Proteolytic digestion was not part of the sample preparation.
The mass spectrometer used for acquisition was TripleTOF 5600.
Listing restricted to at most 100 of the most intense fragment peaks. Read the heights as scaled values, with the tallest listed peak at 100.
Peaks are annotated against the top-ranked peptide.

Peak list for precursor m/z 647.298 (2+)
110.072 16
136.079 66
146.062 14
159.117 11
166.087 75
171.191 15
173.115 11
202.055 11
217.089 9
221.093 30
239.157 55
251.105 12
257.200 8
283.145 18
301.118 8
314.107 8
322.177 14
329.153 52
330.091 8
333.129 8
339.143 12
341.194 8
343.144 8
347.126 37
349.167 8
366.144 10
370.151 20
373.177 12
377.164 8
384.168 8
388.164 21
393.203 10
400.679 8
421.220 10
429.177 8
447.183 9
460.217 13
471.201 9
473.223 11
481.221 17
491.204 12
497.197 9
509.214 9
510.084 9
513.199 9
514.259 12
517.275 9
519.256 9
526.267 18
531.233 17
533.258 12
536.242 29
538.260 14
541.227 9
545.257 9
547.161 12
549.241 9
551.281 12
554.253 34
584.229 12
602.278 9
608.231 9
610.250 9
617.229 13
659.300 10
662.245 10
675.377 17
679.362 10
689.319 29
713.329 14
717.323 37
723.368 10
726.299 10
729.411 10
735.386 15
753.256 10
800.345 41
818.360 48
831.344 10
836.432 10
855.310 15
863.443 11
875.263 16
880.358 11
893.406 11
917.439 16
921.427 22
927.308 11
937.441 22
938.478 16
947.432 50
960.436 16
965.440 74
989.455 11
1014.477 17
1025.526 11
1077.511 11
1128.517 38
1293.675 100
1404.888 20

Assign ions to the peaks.
166.087: y1 +F | 329.153: y2 +Y | 1077.511: y8 | 217.089: b2 +SE | 554.253: b5 +LSH | 717.323: b6 +Y | 818.360: b7 +T | 965.440: b8 +F | 1128.517: b9 +Y | 536.242: b5-18 | 800.345: b7-18 | 400.679: b7-18^2 | 947.432: b8-18 | 526.267: a5 | 689.319: a6 | 937.441: a8 | 370.151: internal-SHY-18 | 388.164: internal-SHY | 549.241: internal-HYTF | 110.072: immonium H

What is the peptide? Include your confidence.
SELSHYTFYF, confident

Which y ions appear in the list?
y1, y2 and y8.

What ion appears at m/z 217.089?
m/z 217.089 is b2: the first 2 residues (SE), charge 1+.